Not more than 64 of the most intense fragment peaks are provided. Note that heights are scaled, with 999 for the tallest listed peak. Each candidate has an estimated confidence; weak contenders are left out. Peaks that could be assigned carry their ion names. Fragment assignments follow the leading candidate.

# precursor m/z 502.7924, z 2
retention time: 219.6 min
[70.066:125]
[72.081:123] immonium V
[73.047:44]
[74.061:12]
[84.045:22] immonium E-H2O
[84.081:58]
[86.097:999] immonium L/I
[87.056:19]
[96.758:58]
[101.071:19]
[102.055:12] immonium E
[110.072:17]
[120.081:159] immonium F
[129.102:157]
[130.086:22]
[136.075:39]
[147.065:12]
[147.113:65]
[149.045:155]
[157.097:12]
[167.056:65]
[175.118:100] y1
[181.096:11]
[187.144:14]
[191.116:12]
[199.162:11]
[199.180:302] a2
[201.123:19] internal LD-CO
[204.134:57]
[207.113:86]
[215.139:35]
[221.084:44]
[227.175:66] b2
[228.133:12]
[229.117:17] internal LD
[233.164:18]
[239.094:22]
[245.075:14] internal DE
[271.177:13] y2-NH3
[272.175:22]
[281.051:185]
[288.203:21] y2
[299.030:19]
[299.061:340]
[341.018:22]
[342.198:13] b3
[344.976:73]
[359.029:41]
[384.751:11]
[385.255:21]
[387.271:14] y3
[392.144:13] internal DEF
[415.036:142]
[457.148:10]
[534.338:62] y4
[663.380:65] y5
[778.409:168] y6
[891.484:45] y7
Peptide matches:
#1 ILDEFVIR (confidence 99%)
Elemental formula: C47H77N11O13; Error: +0.0 ppm; Bonds covered: 7 of 7; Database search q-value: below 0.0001; Precursor neutral mass: 1003.570 Da; Order not fixed by the main ion series: none

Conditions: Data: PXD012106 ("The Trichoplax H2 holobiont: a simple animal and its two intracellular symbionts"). Derived from Trichoplax sp. H2. Recorded for this sample: material: whole animals. enzyme=trypsin. Mass spectrometer Q Exactive, fragmentation HCD.